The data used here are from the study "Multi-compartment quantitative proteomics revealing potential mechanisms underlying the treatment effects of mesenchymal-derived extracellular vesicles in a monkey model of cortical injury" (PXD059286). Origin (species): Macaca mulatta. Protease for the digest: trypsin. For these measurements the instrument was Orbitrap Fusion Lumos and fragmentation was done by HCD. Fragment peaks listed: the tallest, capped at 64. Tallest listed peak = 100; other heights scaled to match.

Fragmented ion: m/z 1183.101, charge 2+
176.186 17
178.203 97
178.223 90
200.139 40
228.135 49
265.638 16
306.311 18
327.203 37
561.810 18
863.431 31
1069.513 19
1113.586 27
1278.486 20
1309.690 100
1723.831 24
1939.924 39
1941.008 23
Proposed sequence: NIVVGC(cam)ENGLPVHLDESIFRP (probable, 90%)
Modifications: carbamidomethylation on C6
Residues the ladder does not order: N1-I2, G5-L10, P11-V12, H13-L14, D15-P21
Fragment annotation:
176.186 17 n/a
178.203 97 n/a
178.223 90 n/a
200.139 40 a2
228.135 49 b2
265.638 16 n/a
306.311 18 n/a
327.203 37 b3
561.810 18 n/a
863.431 31 y7
1069.513 19 n/a
1113.586 27 y9
1278.486 20 n/a
1309.690 100 y11
1723.831 24 n/a
1939.924 39 y17
1941.008 23 n/a